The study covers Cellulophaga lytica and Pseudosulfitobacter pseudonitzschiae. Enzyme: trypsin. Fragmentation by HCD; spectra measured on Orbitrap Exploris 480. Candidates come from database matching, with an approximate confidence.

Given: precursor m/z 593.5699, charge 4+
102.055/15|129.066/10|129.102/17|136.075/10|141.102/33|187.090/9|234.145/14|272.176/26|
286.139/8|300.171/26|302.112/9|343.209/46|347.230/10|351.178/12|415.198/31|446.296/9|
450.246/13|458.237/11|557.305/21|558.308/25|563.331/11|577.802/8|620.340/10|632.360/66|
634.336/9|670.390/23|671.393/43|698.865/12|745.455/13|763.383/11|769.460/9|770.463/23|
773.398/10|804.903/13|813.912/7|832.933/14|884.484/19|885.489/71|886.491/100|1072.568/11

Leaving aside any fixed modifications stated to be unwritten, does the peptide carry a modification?
Modifications to report: none.

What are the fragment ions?
234.145 y2
347.230 y3
446.296 y4
632.360 y6
745.455 y7
351.178 b3
450.246 b4
563.331 b5
577.802 b10++
634.336 b11++
698.865 b12++
763.383 b13++
813.912 b14++
129.102 y1-H2O
558.308 y5-NH3
804.903 b14-H2O++
286.139 internal GEV
102.055 E immonium
136.075 Y immonium

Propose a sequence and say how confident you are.
1. NVHVIYDKANIEETLGEVLSK - very strong, 99%
Apparently also in the isolation window: LWDVLVDPAR/2 at m/z 592.33, with b2 300.171, y3 343.209, b3 415.198, y4 458.237, y5 557.305, y6 670.390, y7 769.460, y8 884.484